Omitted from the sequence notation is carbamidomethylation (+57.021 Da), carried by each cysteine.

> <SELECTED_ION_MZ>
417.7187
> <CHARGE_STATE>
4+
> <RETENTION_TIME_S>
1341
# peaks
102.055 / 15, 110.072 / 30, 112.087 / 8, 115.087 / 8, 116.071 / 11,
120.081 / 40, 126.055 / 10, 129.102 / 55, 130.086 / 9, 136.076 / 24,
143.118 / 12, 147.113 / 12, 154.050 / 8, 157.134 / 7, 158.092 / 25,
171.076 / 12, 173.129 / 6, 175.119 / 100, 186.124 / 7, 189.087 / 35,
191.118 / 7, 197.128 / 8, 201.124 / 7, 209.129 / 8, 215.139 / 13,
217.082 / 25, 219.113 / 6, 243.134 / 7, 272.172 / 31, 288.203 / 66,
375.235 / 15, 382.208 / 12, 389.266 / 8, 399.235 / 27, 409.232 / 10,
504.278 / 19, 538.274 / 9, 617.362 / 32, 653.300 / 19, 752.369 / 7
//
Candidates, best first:
1) GKKGPTEFAVDEHPR 99%
Bond coverage: 7 of 14; Residues whose order the peaks leave open: G1-K2, K3-A9
Labelled peaks: Imm-E at 102.055, Imm-H at 110.072, Imm-R-NH3 at 112.087, Imm-F at 120.081, y1-NH3 at 158.092, y1 at 175.119, b2 at 186.124, y2 at 272.172, y3 at 409.232, y4 at 538.274, y5 at 653.300, y6 at 752.369

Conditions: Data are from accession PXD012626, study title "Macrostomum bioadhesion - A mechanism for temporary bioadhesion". Source organism: Macrostomum lignano. Recorded for this sample: strain: DV1. Digestion of the proteins employed trypsin. Fragmentation: HCD; instrument: Q Exactive.